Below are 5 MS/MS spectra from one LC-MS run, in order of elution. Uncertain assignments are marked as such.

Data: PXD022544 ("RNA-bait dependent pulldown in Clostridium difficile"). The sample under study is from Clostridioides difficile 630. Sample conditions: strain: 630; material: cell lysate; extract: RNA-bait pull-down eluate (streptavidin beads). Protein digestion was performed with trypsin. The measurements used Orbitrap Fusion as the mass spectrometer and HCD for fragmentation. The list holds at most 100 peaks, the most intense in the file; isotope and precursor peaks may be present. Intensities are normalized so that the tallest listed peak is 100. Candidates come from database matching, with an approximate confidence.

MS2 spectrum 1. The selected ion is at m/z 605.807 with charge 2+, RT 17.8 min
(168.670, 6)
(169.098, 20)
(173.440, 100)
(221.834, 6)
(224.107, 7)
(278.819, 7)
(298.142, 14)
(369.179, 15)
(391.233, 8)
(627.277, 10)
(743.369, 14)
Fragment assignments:
743.369	y7
169.098	b2
298.142	b3
369.179	b4
Best candidate: (+26.02)-AAEAVGNQPEAK
Estimated probability: 40%
Not ruled out: anything else 60%

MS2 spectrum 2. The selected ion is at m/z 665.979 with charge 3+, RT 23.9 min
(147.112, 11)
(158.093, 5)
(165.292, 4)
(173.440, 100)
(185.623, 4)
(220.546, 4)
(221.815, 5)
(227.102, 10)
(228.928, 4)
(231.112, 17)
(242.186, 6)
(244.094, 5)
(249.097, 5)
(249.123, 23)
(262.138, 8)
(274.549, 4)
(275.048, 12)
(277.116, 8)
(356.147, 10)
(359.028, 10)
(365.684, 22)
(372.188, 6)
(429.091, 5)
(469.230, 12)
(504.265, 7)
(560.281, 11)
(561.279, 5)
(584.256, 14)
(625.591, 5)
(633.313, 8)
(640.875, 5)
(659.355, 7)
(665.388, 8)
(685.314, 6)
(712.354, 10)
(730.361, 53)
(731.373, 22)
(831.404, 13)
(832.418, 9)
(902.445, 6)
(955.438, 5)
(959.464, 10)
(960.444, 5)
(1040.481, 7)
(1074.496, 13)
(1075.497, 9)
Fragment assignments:
147.112	y1
262.138	y2
504.265	y4
633.313	y5
730.361	y6
365.684	y6^2
831.404	y7
902.445	y8
959.464	y9
1074.496	y10
277.116	b2
712.354	y6-H2O
372.188	b3-H2O
249.123	a2
244.094	internal N(+0.98)GA
356.147	internal PEE
469.230	internal PEEL
584.256	internal PEELD
1075.497	y10 iso1
Best candidate: EFLKM(+15.99)EQN(+0.98)GATPEELDK
Estimated probability: 90%
Theoretical neutral mass: 1994.9143 Da
Source protein: Probable nitronate monooxygenase (fabK, Q18B39)
Organism: Clostridioides difficile

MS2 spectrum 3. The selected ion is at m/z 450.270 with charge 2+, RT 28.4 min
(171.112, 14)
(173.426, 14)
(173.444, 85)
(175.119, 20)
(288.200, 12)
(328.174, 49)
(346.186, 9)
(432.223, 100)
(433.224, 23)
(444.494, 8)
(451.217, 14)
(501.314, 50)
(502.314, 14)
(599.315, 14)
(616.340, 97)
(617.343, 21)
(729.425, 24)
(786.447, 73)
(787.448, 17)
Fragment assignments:
175.119	y1
288.200	y2
501.314	y4
616.340	y5
729.425	y6
786.447	y7
171.112	b2
599.315	y5-NH3
502.314	y4 iso1
617.343	y5 iso1
787.448	y7 iso1
Best candidate: LGLN(+0.98)NVLR
Estimated probability: 98%
Theoretical neutral mass: 898.5236 Da
Source protein: DNA integrity scanning protein DisA (disA, Q18CB2)
Organism: Clostridioides difficile

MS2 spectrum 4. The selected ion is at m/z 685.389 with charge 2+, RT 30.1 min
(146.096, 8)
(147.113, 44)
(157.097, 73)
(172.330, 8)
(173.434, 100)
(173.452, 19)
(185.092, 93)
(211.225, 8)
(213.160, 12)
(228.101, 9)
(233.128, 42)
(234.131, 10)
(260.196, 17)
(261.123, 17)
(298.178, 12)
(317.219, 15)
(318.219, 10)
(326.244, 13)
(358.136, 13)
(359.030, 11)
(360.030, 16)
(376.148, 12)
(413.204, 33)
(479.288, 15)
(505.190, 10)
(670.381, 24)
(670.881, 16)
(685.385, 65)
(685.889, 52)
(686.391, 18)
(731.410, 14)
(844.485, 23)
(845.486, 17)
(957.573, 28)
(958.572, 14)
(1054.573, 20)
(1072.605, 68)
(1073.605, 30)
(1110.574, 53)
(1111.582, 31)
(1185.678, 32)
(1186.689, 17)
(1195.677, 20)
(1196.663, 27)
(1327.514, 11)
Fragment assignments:
147.113	y1
260.196	y2
317.219	y3
731.410	y6
844.485	y7
957.573	y8
479.288	y8^2
1072.605	y9
1185.678	y10
185.092	b2
298.178	b3
413.204	b4
1110.574	b10
1054.573	y9-H2O
157.097	a2
685.385	precursor^2
685.889	precursor^2 iso1
686.391	precursor^2 iso2
845.486	y7 iso1
958.572	y8 iso1
1073.605	y9 iso1
1111.582	b10 iso1
1186.689	y10 iso1
Best candidate: (+26.02)-SAIDILREEGIK
Estimated probability: 85%
Not ruled out: anything else 15%
Theoretical neutral mass: 1368.7613 Da
Source protein: Ferredoxin/flavodoxin oxidoreductase,alpha subunit (CD630_01160, Q18CK8)
Organism: Clostridioides difficile

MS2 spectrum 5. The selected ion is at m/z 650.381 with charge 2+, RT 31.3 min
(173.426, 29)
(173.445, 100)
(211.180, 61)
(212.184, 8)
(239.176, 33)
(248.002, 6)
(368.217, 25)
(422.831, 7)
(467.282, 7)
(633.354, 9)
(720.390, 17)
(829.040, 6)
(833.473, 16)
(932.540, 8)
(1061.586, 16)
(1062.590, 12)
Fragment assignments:
633.354	y6
720.390	y7
833.473	y8
932.540	y9
1061.586	y10
239.176	b2
368.217	b3
467.282	b4
211.180	a2
212.184	a2 iso1
1062.590	y10 iso1
Best candidate: (+26.02)-LVEVISGQLTSK
Estimated probability: 40%
Not ruled out: anything else 60%